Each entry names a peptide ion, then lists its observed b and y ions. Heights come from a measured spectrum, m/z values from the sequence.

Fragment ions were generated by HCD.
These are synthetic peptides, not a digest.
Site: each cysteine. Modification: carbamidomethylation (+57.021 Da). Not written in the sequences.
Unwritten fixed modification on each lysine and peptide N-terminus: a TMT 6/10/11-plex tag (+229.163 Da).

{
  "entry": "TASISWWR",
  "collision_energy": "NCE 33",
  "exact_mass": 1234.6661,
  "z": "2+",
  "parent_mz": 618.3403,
  "Mz": [175.119, 331.218, 361.198, 402.255, 489.287, 547.278, 602.371, 634.310, 689.403, 747.394, 834.426, 875.482, 905.463, 1061.562],
  "intensity": [100, 29, 10, 17, 25, 5, 33, 12, 64, 5, 11, 30, 19, 9],
  "assignment": ["y1", "b1", "y2", "b2", "b3", "y3", "b4", "y4", "b5", "y5", "y6", "b6", "y7", "b7"]
}

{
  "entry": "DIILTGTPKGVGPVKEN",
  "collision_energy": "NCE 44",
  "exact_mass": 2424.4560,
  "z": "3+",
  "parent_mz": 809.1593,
  "Mz": [345.197, 458.281, 571.365, 619.361, 684.449, 718.430, 727.953, 741.956, 785.497, 805.998, 815.482, 842.518, 871.514, 872.504, 943.566, 971.572, 1028.594],
  "intensity": [100, 56, 42, 8, 17, 2, 2, 5, 6, 2, 4, 9, 3, 15, 4, 3, 5],
  "assignment": ["b1", "b2", "b3", "y3", "b4", "y4", "b10++", "y10++", "b5", "b12++", "y5", "b6", "y13++", "y6", "b7", "y7", "y8"]
}

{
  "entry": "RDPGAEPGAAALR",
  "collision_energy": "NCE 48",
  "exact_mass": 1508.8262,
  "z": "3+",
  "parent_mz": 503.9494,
  "Mz": [175.119, 193.639, 251.153, 288.203, 299.679, 328.198, 359.240, 363.708, 386.271, 428.238, 430.277, 476.756, 501.314, 505.275, 540.785, 558.336, 576.304, 655.389, 726.410, 784.431, 855.452, 912.490, 1009.543],
  "intensity": [100, 58, 80, 9, 5, 29, 10, 13, 10, 20, 12, 8, 22, 29, 17, 35, 5, 39, 4, 2, 6, 1, 5],
  "assignment": ["y1", "b1++", "b2++", "y2", "b3++", "y7++", "y3", "b5++", "b1", "y9++", "y4", "b7++", "y5", "y11++", "b9++", "y6", "b10++", "y7", "b5", "y8", "b6", "y10", "y11"]
}

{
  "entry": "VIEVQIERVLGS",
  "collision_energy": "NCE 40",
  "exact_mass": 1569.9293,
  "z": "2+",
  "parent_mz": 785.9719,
  "Mz": [163.071, 276.155, 329.239, 442.323, 531.325, 571.365, 598.864, 648.398, 660.367, 670.434, 704.940, 733.451, 773.452, 798.492, 901.510, 911.576, 1000.579, 1040.619, 1129.621, 1242.705],
  "intensity": [3, 2, 100, 36, 33, 79, 36, 6, 7, 46, 7, 6, 9, 73, 11, 17, 27, 9, 20, 37],
  "assignment": ["y2", "y3", "b1", "b2", "y5", "b3", "b8++", "b9++", "y6", "b4", "b10++", "b11++", "y7", "b5", "y8", "b6", "y9", "b7", "y10", "y11"]
}

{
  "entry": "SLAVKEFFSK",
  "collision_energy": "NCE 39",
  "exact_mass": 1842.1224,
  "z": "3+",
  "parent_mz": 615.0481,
  "Mz": [317.202, 376.276, 430.286, 463.308, 479.328, 501.323, 543.850, 600.392, 610.376, 617.384, 622.376, 671.910, 690.918, 707.429, 734.434, 757.445, 763.971, 886.487, 1243.745],
  "intensity": [77, 42, 56, 69, 46, 80, 100, 54, 69, 68, 44, 34, 32, 39, 14, 54, 32, 34, 3],
  "assignment": ["b1", "y1", "b2", "y2", "b5++", "b3", "b6++", "b4", "y3", "b7++", "y6++", "y7++", "b8++", "y8++", "b9++", "y4", "y9++", "y5", "y6"]
}

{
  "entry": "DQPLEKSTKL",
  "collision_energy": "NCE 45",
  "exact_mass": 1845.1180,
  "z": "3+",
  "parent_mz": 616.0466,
  "Mz": [345.197, 473.256, 489.360, 517.852, 570.308, 582.374, 585.350, 590.407, 628.866, 638.916, 677.440, 679.390, 683.393, 687.442, 751.471, 812.435, 1034.697, 1163.740],
  "intensity": [100, 45, 11, 6, 10, 3, 4, 9, 2, 2, 13, 1, 9, 10, 2, 11, 1, 1],
  "assignment": ["b1", "b2", "y2", "y5++", "b3", "y6++", "b6++", "y3", "b7++", "y7++", "y4", "b8++", "b4", "y8++", "y9++", "b5", "y5", "y6"]
}

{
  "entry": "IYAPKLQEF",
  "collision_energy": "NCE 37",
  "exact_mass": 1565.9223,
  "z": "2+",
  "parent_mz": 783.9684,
  "Mz": [166.086, 343.254, 495.795, 506.318, 516.336, 572.878, 577.355, 636.908, 674.407, 701.429, 893.529, 990.582, 1061.619, 1144.749, 1224.683, 1272.808],
  "intensity": [7, 100, 1, 94, 40, 34, 82, 44, 3, 38, 8, 93, 29, 2, 36, 1],
  "assignment": ["y1", "b1", "y6++", "b2", "b5++", "b6++", "b3", "b7++", "b4", "b8++", "y5", "y6", "y7", "b6", "y8", "b7"]
}

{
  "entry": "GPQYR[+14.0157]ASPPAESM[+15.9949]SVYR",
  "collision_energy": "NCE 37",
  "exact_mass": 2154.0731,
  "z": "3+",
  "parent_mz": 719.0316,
  "Mz": [175.119, 287.192, 338.182, 423.245, 437.251, 458.764, 502.280, 512.303, 524.283, 528.245, 576.771, 634.851, 675.366, 699.372, 742.888, 758.350, 816.406, 859.922, 990.988, 1003.552, 1055.483, 1152.535],
  "intensity": [96, 31, 15, 32, 21, 15, 48, 56, 25, 8, 34, 44, 40, 100, 45, 13, 12, 16, 7, 11, 21, 13],
  "assignment": ["y1", "b1", "y2", "b5++", "y3", "b6++", "b7++", "b3", "y4", "y9++", "y10++", "b10++", "b4", "b11++", "b12++", "y6", "b13++", "b14++", "b16++", "b7", "y9", "y10"]
}

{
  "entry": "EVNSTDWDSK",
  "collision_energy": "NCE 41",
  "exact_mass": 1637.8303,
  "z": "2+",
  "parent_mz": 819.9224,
  "Mz": [359.213, 376.276, 458.281, 463.308, 572.324, 578.335, 659.356, 760.404, 764.414, 875.431, 879.441, 980.489, 1061.510, 1067.521, 1176.537, 1181.564, 1263.569, 1280.632],
  "intensity": [100, 18, 31, 79, 28, 16, 13, 5, 28, 41, 8, 5, 3, 6, 14, 5, 3, 4],
  "assignment": ["b1", "y1", "b2", "y2", "b3", "y3", "b4", "b5", "y4", "b6", "y5", "y6", "b7", "y7", "b8", "y8", "b9", "y9"]
}

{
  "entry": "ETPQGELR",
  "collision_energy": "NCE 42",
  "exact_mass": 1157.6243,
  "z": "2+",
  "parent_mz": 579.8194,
  "Mz": [175.119, 288.203, 350.193, 359.213, 417.246, 460.260, 474.267, 557.313, 602.326, 685.372, 699.378, 742.393, 800.426, 871.436],
  "intensity": [76, 100, 2, 56, 2, 71, 8, 3, 4, 20, 38, 29, 32, 47],
  "assignment": ["y1", "y2", "y6++", "b1", "y3", "b2", "y4", "b3", "y5", "b4", "y6", "b5", "y7", "b6"]
}

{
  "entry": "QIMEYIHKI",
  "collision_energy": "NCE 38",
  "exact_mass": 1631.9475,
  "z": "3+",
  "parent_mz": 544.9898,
  "Mz": [132.102, 313.713, 358.229, 370.255, 451.787, 471.313, 489.360, 516.308, 572.805, 581.828, 602.353, 626.419, 638.370, 731.396, 739.503, 894.459, 902.566, 1007.543, 1031.609, 1162.649],
  "intensity": [1, 54, 20, 5, 3, 40, 84, 1, 6, 2, 26, 76, 1, 100, 12, 60, 3, 21, 2, 2],
  "assignment": ["y1", "y3++", "b1", "y4++", "y5++", "b2", "y2", "y6++", "b7++", "y7++", "b3", "y3", "y8++", "b4", "y4", "b5", "y5", "b6", "y6", "y7"]
}

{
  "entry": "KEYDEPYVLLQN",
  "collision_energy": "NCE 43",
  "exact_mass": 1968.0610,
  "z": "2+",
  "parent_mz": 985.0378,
  "Mz": [133.061, 261.119, 587.428, 610.832, 692.363, 716.471, 741.898, 879.534, 994.561, 1123.604, 1220.656, 1383.720],
  "intensity": [5, 20, 15, 100, 43, 10, 5, 3, 35, 13, 3, 5],
  "assignment": ["y1", "y2", "b1", "b6++", "b7++", "b2", "b8++", "b3", "b4", "b5", "b6", "b7"]
}

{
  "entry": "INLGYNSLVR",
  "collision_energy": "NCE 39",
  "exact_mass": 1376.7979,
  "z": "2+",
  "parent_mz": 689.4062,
  "Mz": [175.119, 274.187, 343.254, 457.297, 570.381, 588.346, 627.403, 751.410, 790.466, 808.431, 904.509, 921.515, 991.541, 1035.558, 1104.625, 1203.693],
  "intensity": [100, 9, 59, 53, 22, 7, 45, 7, 39, 37, 22, 13, 35, 57, 11, 13],
  "assignment": ["y1", "y2", "b1", "b2", "b3", "y5", "b4", "y6", "b5", "y7", "b6", "y8", "b7", "y9", "b8", "b9"]
}

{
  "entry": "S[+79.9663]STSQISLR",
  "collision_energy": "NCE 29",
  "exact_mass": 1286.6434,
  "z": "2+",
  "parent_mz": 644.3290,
  "Mz": [175.119, 288.203, 375.235, 397.169, 484.201, 616.378, 703.410, 800.339, 891.489, 913.423],
  "intensity": [100, 26, 52, 79, 19, 22, 24, 26, 99, 37],
  "assignment": ["y1", "y2", "y3", "b1", "b2", "y5", "y6", "b5", "y8", "b6"]
}